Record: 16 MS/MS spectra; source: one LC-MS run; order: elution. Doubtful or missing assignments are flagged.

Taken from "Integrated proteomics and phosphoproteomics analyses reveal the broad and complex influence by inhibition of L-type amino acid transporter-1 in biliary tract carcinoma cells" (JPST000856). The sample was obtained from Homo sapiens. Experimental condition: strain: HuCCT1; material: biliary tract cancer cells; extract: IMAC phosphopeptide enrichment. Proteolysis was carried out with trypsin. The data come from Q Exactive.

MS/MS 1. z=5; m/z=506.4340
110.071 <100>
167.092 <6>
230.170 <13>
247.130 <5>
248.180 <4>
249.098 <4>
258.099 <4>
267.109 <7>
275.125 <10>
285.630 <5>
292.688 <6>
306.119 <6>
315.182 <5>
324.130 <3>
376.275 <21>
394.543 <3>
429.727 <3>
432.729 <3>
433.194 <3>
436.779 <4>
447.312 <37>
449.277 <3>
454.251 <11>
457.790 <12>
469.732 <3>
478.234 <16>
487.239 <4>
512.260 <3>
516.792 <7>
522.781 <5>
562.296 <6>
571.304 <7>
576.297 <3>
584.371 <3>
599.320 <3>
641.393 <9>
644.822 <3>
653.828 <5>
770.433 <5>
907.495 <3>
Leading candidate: [TMT6plex]-S[Phospho]SSRPC[Carbamidomethyl]S[Phospho]PVHHHEGHAK[TMT6plex] - very low, 35%; alternatively [TMT6plex]-SS[Phospho]SRPC[Carbamidomethyl]S[Phospho]PVHHHEGHAK[TMT6plex] - very low, 30%; alternatively [TMT6plex]-SSS[Phospho]RPC[Carbamidomethyl]S[Phospho]PVHHHEGHAK[TMT6plex] - very low, 25%
Fragment assignments (top candidate): 110.07 -> imm H; 230.17 -> tag ion; 247.13 -> int(HH-CO); 249.10 -> int(HE-H2O); 267.11 -> int(HE); 275.13 -> int(HH); 292.69 -> y3++; 306.12 -> int(HEG-H2O); 315.18 -> b4-H3PO4++; 324.13 -> int(HEG); 376.28 -> y1; 394.54 -> y8+++; 447.31 -> y2; 454.25 -> y6++; 522.78 -> y7++; 584.37 -> y3; 641.39 -> y4; 770.43 -> y5; 907.50 -> y6

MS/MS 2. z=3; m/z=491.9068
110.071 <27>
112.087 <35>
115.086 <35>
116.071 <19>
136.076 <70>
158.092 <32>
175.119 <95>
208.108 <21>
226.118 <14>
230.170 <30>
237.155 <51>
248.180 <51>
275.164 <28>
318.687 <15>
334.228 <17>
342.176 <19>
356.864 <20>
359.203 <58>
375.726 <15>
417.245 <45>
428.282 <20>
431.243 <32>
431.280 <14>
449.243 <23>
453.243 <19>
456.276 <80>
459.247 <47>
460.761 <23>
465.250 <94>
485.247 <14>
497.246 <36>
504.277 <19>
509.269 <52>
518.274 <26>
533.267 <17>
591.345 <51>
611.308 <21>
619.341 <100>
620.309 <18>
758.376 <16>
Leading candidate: [TMT6plex]-SRYPQSS[Phospho]PSR - fairly high, 90%; alternatively [TMT6plex]-SRYPQS[Phospho]SPSR - very low, 5%
Fragment assignments (top candidate): 112.09 -> imm R-NH3; 136.08 -> imm Y; 158.09 -> y1-NH3; 175.12 -> y1; 226.12 -> int(PQ); 230.17 -> tag ion; 237.16 -> b2++; 318.69 -> b3++; 342.18 -> y3-NH3; 359.20 -> y3; 431.24 -> b5++; 456.28 -> b2-NH3; 459.25 -> precursor-H3PO4+++; 509.27 -> b7-H3PO4++; 619.34 -> b3-NH3

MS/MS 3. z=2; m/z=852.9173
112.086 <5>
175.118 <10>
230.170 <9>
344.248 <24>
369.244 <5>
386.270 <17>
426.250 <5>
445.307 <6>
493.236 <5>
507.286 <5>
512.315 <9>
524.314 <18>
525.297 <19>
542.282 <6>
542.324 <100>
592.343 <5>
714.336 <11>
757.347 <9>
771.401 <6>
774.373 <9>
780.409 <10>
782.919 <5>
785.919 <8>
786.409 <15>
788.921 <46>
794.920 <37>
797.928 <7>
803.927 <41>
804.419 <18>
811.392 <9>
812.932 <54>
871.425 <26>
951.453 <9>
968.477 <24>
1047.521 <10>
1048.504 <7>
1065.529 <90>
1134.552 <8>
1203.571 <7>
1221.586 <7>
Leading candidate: [TMT6plex]-RSS[Phospho]PPPPPSGSSSR - high, 98%
Fragment assignments: 112.09 -> imm R-NH3; 175.12 -> y1; 230.17 -> tag ion; 386.27 -> b1; 445.31 -> a2; 493.24 -> y5; 542.32 -> b3-H3PO4; 757.35 -> y8-NH3; 774.37 -> y8; 803.93 -> precursor-H3PO4++; 871.43 -> y9; 951.45 -> y10-NH3; 968.48 -> y10; 1047.52 -> y11-H2O; 1048.50 -> y11-NH3; 1065.53 -> y11; 1134.55 -> y12-H3PO4; 1221.59 -> y13-H3PO4

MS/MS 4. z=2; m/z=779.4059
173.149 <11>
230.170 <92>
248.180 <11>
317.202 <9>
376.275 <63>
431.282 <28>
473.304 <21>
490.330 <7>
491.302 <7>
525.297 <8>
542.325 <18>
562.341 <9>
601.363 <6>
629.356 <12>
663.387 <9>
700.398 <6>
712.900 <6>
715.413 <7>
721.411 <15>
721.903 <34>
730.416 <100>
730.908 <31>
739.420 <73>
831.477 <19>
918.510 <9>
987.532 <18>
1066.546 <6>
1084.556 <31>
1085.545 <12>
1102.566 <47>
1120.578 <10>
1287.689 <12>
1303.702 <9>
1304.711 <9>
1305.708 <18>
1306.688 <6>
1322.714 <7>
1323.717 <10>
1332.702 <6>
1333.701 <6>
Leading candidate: [TMT6plex]-SRS[Phospho]SPATADK[TMT6plex] - medium, 80%; alternatively [TMT6plex]-SRSS[Phospho]PATADK[TMT6plex] - very low, 20%
Fragment assignments (top candidate): 230.17 -> tag ion; 317.20 -> b1; 376.28 -> y1; 473.30 -> b2; 491.30 -> y2; 542.33 -> b3-H3PO4; 562.34 -> y3; 629.36 -> b4-H3PO4; 663.39 -> y4; 730.42 -> precursor-H3PO4++; 831.48 -> y6; 918.51 -> y7; 987.53 -> y8-H3PO4; 1084.56 -> b9-H3PO4

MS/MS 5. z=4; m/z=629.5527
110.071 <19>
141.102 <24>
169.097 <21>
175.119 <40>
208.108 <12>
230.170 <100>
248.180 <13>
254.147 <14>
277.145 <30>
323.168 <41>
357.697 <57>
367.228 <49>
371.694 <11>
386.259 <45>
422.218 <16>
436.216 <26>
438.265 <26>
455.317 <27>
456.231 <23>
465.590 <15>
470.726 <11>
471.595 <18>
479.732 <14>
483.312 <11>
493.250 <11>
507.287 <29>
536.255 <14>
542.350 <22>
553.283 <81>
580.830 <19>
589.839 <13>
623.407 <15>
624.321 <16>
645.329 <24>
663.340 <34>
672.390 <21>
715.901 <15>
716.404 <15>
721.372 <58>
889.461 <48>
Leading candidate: [TMT6plex]-HAS[Phospho]SS[Phospho]PESPK[TMT6plex]PAPAPGSHR - low, 50%; alternatively [TMT6plex]-HAS[Phospho]S[Phospho]SPESPK[TMT6plex]PAPAPGSHR - very low, 20%; alternatively [TMT6plex]-HAS[Phospho]SSPES[Phospho]PK[TMT6plex]PAPAPGSHR - very low, 10%; alternatively [TMT6plex]-HASS[Phospho]S[Phospho]PESPK[TMT6plex]PAPAPGSHR - very low, 10%
Fragment assignments (top candidate): 110.07 -> imm H; 141.10 -> int(PA-CO); 169.10 -> int(PA); 175.12 -> y1; 230.17 -> tag ion; 254.15 -> b3-H3PO4++; 277.15 -> y5++; 323.17 -> int(PAPG); 367.23 -> b1; 438.27 -> b2; 455.32 -> int(PK[TMT6plex]); 456.23 -> y4; 507.29 -> b3-H3PO4; 536.26 -> y5-NH3; 542.35 -> int(SPK[TMT6plex]); 553.28 -> y5; 623.41 -> int(PK[TMT6plex]PA); 624.32 -> y6; 672.39 -> y11++; 715.90 -> y12++; 716.40 -> y12++ 13C; 721.37 -> y7; 889.46 -> y9

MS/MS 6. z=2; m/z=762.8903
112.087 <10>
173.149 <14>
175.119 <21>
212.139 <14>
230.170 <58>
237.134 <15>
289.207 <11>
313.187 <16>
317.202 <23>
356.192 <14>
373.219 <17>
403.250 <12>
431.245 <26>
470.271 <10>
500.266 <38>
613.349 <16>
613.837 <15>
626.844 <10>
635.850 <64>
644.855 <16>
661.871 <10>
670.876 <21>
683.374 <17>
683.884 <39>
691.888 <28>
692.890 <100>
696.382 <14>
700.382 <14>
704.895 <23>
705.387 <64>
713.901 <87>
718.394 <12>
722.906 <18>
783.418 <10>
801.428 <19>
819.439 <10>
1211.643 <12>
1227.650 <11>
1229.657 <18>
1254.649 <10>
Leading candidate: [TMT6plex]-SNSLST[Phospho]PRPTR - fairly high, 85%; alternatively [TMT6plex]-SNS[Phospho]LSTPRPTR - very low, 5%; alternatively [TMT6plex]-SNSLSTPRPT[Phospho]R - very low, 5%
Fragment assignments (top candidate): 112.09 -> imm R-NH3; 175.12 -> y1; 230.17 -> tag ion; 289.21 -> a1; 317.20 -> b1; 356.19 -> y3-NH3; 373.22 -> y3; 403.25 -> a2; 431.25 -> b2; 500.27 -> b3-H2O; 613.35 -> b4-H2O; 626.84 -> b10-H3PO4++; 700.38 -> b5-H2O; 713.90 -> precursor-H3PO4++; 718.39 -> b5; 801.43 -> b6-H3PO4

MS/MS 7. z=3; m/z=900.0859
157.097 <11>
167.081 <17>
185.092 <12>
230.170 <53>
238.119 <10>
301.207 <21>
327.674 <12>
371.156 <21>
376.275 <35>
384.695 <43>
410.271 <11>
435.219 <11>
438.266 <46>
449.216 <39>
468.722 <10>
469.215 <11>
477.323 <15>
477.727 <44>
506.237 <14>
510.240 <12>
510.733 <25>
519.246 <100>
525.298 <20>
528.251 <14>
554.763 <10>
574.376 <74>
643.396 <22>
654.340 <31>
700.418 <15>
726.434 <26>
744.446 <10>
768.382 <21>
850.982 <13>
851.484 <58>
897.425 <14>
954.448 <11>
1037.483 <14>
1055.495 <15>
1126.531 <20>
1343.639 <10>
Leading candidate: [TMT6plex]-AHSENEGTALPSADSC[Carbamidomethyl]TS[Phospho]PTK[TMT6plex] - fairly high, 95%
Fragment assignments: 157.10 -> int(PS-CO); 167.08 -> int(PS-H2O); 185.09 -> int(PS); 230.17 -> tag ion; 301.21 -> b1; 327.67 -> b4++; 371.16 -> int(PSAD); 376.28 -> y1; 384.70 -> b5++; 410.27 -> a2; 438.27 -> b2; 449.22 -> b6++; 468.72 -> b7-H2O++; 469.22 -> b7-NH3++; 477.32 -> y2; 477.73 -> b7++; 519.25 -> b8-H2O++; 525.30 -> b3; 528.25 -> b8++; 554.76 -> b9-H2O++; 574.38 -> y3; 643.40 -> y4-H3PO4; 654.34 -> b4; 744.45 -> y5-H3PO4; 768.38 -> b5; 897.43 -> b6; 954.45 -> b7; 1037.48 -> b8-H2O; 1055.50 -> b8; 1126.53 -> b9

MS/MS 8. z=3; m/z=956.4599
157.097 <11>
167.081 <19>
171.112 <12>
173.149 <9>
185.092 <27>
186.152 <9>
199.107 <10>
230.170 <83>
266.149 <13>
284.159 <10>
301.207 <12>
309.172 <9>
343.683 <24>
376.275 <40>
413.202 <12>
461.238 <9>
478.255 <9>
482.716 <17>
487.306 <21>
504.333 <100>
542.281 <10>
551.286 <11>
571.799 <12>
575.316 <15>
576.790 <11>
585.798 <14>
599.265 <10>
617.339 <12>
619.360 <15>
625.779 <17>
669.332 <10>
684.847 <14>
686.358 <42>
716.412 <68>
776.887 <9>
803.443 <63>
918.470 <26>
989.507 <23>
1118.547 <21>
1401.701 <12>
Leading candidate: [TMT6plex]-AC[Carbamidomethyl]RS[Phospho]PTAQSPTPSVEADSPDQK[TMT6plex] - high, 98%
Fragment assignments: 157.10 -> int(SP-CO); 167.08 -> int(SP-H2O); 171.11 -> int(PT-CO); 185.09 -> int(SP); 199.11 -> int(PT); 230.17 -> tag ion; 266.15 -> int(PSV-H2O); 284.16 -> int(PSV); 301.21 -> b1; 309.17 -> b3++; 343.68 -> b4-H3PO4++; 376.28 -> y1; 413.20 -> int(PSVE); 461.24 -> b2; 478.26 -> b7-H3PO4++; 482.72 -> b6-H2O++; 487.31 -> y2-NH3; 504.33 -> y2; 542.28 -> b8-H3PO4++; 585.80 -> b9-H3PO4++; 599.27 -> int(PSVEAD); 617.34 -> b3; 619.36 -> y3; 625.78 -> b9-H2O++; 684.85 -> b11-H3PO4++; 686.36 -> b4-H3PO4; 716.41 -> y4; 776.89 -> b13-H3PO4++; 803.44 -> y5; 918.47 -> y6; 989.51 -> y7; 1118.55 -> y8; 1401.70 -> y11

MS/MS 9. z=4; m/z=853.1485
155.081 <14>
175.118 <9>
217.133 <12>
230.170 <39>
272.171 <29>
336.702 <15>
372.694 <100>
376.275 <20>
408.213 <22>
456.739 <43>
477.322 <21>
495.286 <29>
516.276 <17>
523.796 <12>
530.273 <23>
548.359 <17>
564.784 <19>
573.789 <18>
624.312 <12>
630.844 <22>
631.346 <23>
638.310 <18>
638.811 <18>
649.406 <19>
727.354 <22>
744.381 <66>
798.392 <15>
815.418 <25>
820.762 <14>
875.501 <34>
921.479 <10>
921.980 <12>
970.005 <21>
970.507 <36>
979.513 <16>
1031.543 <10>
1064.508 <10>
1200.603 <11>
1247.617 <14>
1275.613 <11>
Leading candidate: [TMT6plex]-RGEGDAPFSEPGTTS[Phospho]TQRPSS[Phospho]PETATK[TMT6plex] - very low, 15%; alternatively [TMT6plex]-RGEGDAPFSEPGTT[Phospho]STQRPSS[Phospho]PETATK[TMT6plex] - very low, 15%; alternatively [TMT6plex]-RGEGDAPFSEPGT[Phospho]TSTQRPSS[Phospho]PETATK[TMT6plex] - very low, 10%; alternatively [TMT6plex]-RGEGDAPFSEPGTTST[Phospho]QRPSS[Phospho]PETATK[TMT6plex] - very low, 10%
Fragment assignments (top candidate): 155.08 -> int(PG); 230.17 -> tag ion; 372.69 -> b5++; 376.28 -> y1; 408.21 -> b6++; 456.74 -> b7++; 477.32 -> y2; 516.28 -> y8-H3PO4++; 530.27 -> b8++; 548.36 -> y3; 564.78 -> b9-H2O++; 573.79 -> b9++; 638.31 -> b10++; 638.81 -> b10++ 13C; 649.41 -> y4; 727.35 -> b5-NH3; 744.38 -> b5; 798.39 -> b6-NH3; 815.42 -> b6; 875.50 -> y6; 1247.62 -> a10; 1275.61 -> b10

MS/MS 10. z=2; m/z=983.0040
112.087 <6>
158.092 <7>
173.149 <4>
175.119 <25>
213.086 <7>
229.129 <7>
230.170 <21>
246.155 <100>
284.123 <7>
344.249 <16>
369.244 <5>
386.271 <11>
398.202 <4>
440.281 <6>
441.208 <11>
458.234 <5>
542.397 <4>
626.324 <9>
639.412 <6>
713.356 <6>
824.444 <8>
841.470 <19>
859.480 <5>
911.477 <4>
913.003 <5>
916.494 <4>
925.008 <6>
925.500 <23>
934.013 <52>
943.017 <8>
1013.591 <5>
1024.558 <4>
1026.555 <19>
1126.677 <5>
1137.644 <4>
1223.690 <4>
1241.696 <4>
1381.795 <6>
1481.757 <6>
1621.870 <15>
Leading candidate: [TMT6plex]-RALS[Phospho]SDSILSPAPDAR - medium, 65%; alternatively [TMT6plex]-RALSS[Phospho]DSILSPAPDAR - very low, 35%
Fragment assignments (top candidate): 112.09 -> imm R-NH3; 158.09 -> y1-NH3; 175.12 -> y1; 213.09 -> int(PD); 229.13 -> y2-NH3; 230.17 -> tag ion; 246.16 -> y2; 284.12 -> int(APD); 386.27 -> b1; 440.28 -> b2-NH3; 441.21 -> y4-NH3; 458.23 -> y4; 542.40 -> a3; 626.32 -> y6; 639.41 -> b4-H3PO4; 713.36 -> y7; 841.47 -> b6-H3PO4; 934.01 -> precursor-H3PO4++; 1026.56 -> y10; 1241.70 -> b10-H3PO4; 1481.76 -> y15-H3PO4; 1621.87 -> b14-H3PO4

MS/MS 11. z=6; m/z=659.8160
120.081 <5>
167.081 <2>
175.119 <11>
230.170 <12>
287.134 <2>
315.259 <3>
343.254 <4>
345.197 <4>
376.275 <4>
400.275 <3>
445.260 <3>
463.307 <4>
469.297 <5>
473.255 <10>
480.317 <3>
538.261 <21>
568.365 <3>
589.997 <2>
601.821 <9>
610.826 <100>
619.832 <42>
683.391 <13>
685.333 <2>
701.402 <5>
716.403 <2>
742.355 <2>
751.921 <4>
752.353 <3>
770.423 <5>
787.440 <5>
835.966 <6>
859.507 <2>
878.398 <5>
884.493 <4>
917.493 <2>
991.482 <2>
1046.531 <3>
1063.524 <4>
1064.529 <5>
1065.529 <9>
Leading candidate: [TMT6plex]-DQPDGSSLS[Phospho]PAQS[Phospho]PSQSQPPAASSLREPGLESK[TMT6plex] - very low, 15%; alternatively [TMT6plex]-DQPDGS[Phospho]SLSPAQS[Phospho]PSQSQPPAASSLREPGLESK[TMT6plex] - very low, 15%; alternatively [TMT6plex]-DQPDGS[Phospho]SLS[Phospho]PAQSPSQSQPPAASSLREPGLESK[TMT6plex] - very low, 15%; alternatively [TMT6plex]-DQPDGSS[Phospho]LSPAQS[Phospho]PSQSQPPAASSLREPGLESK[TMT6plex] - very low, 10%
Fragment assignments (top candidate): 230.17 -> tag ion; 345.20 -> b1; 376.28 -> y1; 445.26 -> a2; 463.31 -> y2; 473.26 -> b2; 590.00 -> y15+++; 685.33 -> b4; 716.40 -> y11++; 742.36 -> b5; 751.92 -> y12++; 787.44 -> y13++; 835.97 -> y14++; 859.51 -> y6; 884.49 -> y15++

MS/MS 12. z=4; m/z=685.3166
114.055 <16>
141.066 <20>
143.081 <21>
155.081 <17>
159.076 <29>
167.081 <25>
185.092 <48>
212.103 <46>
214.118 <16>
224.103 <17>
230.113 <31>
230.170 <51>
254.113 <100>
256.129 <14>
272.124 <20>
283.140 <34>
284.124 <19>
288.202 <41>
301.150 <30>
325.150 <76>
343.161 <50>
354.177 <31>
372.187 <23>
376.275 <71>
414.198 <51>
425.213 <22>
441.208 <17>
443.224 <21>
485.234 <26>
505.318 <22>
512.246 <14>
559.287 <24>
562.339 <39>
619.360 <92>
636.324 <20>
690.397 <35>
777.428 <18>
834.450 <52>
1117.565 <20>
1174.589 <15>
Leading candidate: [Acetyl]-AASAAAASAAAASAASGS[Phospho]PGPGEGSAGGEK[TMT6plex] - very low, 35%; alternatively [Acetyl]-AASAAAAS[Phospho]AAAASAASGSPGPGEGSAGGEK[TMT6plex] - very low, 35%; alternatively [Acetyl]-AASAAAASAAAAS[Phospho]AASGSPGPGEGSAGGEK[TMT6plex] - very low, 15%; alternatively [Acetyl]-AASAAAASAAAASAAS[Phospho]GSPGPGEGSAGGEK[TMT6plex] - very low, 10%
Fragment assignments (top candidate): 114.06 -> b1; 141.07 -> int(AS-H2O); 143.08 -> int(AA); 155.08 -> int(PG); 159.08 -> int(AS); 167.08 -> b2-H2O; 185.09 -> b2; 212.10 -> int(GPG); 214.12 -> int(AAA); 230.11 -> int(ASA); 230.17 -> tag ion; 254.11 -> b3-H2O; 272.12 -> b3; 284.12 -> int(PGE); 301.15 -> int(ASAA); 325.15 -> b4-H2O; 343.16 -> b4; 376.28 -> y1; 414.20 -> b5; 485.23 -> b6; 505.32 -> y2; 559.29 -> y10++; 562.34 -> y3; 619.36 -> y4; 636.32 -> y12++; 690.40 -> y5; 777.43 -> y6; 834.45 -> y7; 1117.57 -> y10; 1174.59 -> y11

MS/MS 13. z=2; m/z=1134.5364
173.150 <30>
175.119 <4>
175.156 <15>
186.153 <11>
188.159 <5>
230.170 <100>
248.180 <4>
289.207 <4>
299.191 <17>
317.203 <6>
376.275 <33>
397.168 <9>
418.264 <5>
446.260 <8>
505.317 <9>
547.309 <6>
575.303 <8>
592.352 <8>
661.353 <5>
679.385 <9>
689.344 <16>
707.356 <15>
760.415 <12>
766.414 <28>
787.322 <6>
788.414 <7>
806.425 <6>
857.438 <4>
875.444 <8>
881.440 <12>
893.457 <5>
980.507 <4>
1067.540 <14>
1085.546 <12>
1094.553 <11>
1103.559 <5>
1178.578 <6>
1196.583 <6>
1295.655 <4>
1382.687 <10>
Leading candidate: [TMT6plex]-S[Phospho]FENVSVESVDSSSEK[TMT6plex] - high, 99%
Fragment assignments: 230.17 -> tag ion; 376.28 -> y1; 397.17 -> b1; 446.26 -> b2-H3PO4; 505.32 -> y2; 575.30 -> b3-H3PO4; 592.35 -> y3; 679.39 -> y4; 689.34 -> b4-H3PO4; 766.41 -> y5; 787.32 -> b4; 788.41 -> b5-H3PO4; 875.44 -> b6-H3PO4; 881.44 -> y6; 980.51 -> y7; 1067.54 -> y8; 1085.55 -> precursor-H3PO4++; 1103.56 -> b8-H3PO4; 1178.58 -> y9-H2O; 1196.58 -> y9; 1295.66 -> y10; 1382.69 -> y11

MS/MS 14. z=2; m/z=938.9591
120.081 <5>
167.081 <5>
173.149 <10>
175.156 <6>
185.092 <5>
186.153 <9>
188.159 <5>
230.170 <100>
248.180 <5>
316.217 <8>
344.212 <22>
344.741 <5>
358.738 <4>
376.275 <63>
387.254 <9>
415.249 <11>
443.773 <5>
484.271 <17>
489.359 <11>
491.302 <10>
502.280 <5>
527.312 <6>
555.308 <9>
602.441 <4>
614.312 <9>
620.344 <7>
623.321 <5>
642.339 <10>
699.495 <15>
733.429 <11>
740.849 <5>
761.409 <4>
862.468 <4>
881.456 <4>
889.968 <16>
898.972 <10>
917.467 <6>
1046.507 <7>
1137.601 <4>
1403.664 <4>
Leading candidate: [TMT6plex]-NASAS[Phospho]FQELEDK[TMT6plex] - medium, 70%; alternatively [TMT6plex]-NAS[Phospho]ASFQELEDK[TMT6plex] - very low, 30%
Fragment assignments (top candidate): 120.08 -> imm F; 230.17 -> tag ion; 316.22 -> a1; 344.21 -> b1; 376.28 -> y1; 387.25 -> a2; 415.25 -> b2; 484.27 -> b3-H2O; 491.30 -> y2; 502.28 -> b3; 555.31 -> b4-H2O; 620.34 -> y3; 642.34 -> b5-H3PO4; 733.43 -> y4; 862.47 -> y5; 889.97 -> precursor-H3PO4++; 917.47 -> b7-H3PO4; 1046.51 -> b8-H3PO4; 1137.60 -> y7; 1403.66 -> b11-H3PO4

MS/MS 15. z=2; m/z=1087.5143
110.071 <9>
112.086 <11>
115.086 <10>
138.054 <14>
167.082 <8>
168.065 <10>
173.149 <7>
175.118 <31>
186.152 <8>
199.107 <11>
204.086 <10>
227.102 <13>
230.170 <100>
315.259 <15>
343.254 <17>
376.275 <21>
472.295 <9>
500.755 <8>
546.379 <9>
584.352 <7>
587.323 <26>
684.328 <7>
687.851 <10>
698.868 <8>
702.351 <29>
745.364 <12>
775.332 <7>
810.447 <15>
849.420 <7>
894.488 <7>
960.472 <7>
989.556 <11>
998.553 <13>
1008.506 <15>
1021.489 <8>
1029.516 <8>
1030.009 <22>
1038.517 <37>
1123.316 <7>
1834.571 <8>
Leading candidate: [TMT6plex]-LEDDFTC[Carbamidomethyl]RPES[Phospho]VLQR - high, 98%
Fragment assignments: 112.09 -> imm R-NH3; 175.12 -> y1; 230.17 -> tag ion; 315.26 -> a1; 343.25 -> b1; 472.30 -> b2; 584.35 -> y5-H3PO4; 587.32 -> b3; 687.85 -> y11-H3PO4++; 702.35 -> b4; 745.36 -> y12-H3PO4++; 810.45 -> y7-H3PO4; 849.42 -> b5; 1038.52 -> precursor-H3PO4++

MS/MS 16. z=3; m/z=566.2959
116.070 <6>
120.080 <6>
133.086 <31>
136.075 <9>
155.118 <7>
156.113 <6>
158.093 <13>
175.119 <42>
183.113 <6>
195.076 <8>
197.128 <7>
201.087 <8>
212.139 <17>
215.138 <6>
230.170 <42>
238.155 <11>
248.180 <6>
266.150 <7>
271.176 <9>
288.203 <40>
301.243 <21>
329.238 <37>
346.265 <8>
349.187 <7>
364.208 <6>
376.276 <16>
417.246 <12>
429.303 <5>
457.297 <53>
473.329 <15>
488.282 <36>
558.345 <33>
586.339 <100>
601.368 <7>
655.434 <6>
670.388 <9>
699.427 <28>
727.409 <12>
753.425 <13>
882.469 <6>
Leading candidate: [TMT6plex]-VQELETS[Phospho]LAELR - medium, 70%; alternatively [TMT6plex]-VQELET[Phospho]SLAELR - very low, 25%
Fragment assignments (top candidate): 158.09 -> y1-NH3; 175.12 -> y1; 201.09 -> int(AE); 230.17 -> tag ion; 271.18 -> y2-NH3; 288.20 -> y2; 301.24 -> a1; 329.24 -> b1; 417.25 -> y3; 429.30 -> a2; 457.30 -> b2; 488.28 -> y4; 558.35 -> a3; 586.34 -> b3; 601.37 -> y5; 670.39 -> y6-H3PO4; 699.43 -> b4